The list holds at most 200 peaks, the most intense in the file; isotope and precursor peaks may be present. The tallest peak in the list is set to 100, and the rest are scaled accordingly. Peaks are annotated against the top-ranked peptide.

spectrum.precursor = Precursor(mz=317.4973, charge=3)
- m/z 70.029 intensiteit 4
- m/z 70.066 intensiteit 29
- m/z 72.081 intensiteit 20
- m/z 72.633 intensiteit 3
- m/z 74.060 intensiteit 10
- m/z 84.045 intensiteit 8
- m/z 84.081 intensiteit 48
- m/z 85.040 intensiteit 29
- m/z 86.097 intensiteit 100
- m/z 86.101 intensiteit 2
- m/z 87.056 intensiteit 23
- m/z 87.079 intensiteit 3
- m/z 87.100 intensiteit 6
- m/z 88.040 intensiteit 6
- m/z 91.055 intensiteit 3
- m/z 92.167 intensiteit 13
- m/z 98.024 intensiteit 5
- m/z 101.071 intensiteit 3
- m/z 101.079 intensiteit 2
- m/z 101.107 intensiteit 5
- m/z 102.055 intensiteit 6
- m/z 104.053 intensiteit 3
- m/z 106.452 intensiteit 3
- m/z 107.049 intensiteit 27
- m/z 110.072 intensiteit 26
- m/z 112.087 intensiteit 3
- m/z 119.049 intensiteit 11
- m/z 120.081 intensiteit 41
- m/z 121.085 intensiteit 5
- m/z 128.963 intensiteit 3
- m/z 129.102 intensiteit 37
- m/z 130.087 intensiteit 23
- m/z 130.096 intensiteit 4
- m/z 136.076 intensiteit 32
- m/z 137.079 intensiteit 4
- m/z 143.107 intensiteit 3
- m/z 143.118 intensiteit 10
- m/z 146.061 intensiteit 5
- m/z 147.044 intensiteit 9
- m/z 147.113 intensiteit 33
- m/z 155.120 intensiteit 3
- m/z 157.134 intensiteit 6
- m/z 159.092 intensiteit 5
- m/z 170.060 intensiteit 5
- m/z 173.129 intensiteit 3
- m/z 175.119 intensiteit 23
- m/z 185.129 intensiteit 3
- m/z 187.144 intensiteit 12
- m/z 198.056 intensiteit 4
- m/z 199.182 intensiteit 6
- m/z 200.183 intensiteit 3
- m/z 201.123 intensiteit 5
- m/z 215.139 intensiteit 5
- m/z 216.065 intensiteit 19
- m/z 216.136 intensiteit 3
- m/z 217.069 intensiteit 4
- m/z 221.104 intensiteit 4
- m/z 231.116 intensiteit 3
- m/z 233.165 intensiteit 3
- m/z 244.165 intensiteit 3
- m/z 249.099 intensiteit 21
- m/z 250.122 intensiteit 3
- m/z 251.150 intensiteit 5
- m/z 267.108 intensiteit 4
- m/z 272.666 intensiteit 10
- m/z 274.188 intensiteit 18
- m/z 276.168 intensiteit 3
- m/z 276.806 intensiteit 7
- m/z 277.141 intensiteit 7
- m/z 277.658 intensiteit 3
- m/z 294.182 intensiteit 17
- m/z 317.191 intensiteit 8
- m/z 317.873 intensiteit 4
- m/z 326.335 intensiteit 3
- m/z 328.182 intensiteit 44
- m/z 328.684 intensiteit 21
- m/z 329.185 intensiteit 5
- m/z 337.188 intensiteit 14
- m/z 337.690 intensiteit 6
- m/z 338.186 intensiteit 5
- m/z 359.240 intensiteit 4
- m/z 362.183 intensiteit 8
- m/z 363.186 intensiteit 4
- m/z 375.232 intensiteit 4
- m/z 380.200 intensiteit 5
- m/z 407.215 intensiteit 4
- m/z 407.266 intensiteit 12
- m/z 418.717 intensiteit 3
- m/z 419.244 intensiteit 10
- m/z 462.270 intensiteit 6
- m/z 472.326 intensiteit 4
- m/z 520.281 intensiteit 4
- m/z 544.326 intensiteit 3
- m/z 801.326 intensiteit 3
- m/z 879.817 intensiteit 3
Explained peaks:
* 147.113 = y1
* 74.060 = y1 2+
* 294.182 = y2
* 407.266 = y3
* 544.326 = y4
* 272.666 = y4 2+
* 337.188 = y5 2+
* 418.717 = y6 2+
* 129.102 = y1-H2O
* 130.087 = y1-NH3
* 328.182 = y5-H2O 2+
* 87.056 = a1
* 250.122 = a2
* 249.099 = EH-H2O internal
* 251.150 = HL internal
* 267.108 = EH internal
* 84.045 = immonium E-H2O
* 84.081 = immonium K-NH3
* 86.097 = immonium L/I
* 101.107 = immonium K
* 102.055 = immonium E
* 110.072 = immonium H
* 120.081 = immonium F
* 136.076 = immonium Y
* 121.085 = immonium F isotope
* 137.079 = immonium Y isotope
* 328.684 = y5-H2O 2+ isotope
* 329.185 = y5-H2O 2+ 2nd isotope
* 337.690 = y5 2+ isotope
Putative IDs: {"NYEHLFK": "99%"}
Modifications: none
Elemental formula: C45H63N11O12
Precursor error: +4.5 ppm
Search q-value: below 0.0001
Measured neutral mass: 949.470 Da
Residues the ladder does not order: none

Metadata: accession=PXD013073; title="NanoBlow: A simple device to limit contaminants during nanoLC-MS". The biological source of the sample is Mus musculus. Conditions of this sample: material: brain tryptic digest; dose: 100 ng peptide injected. The protein sample was treated with trypsin for digestion. Instrument: Q Exactive; fragmentation: HCD.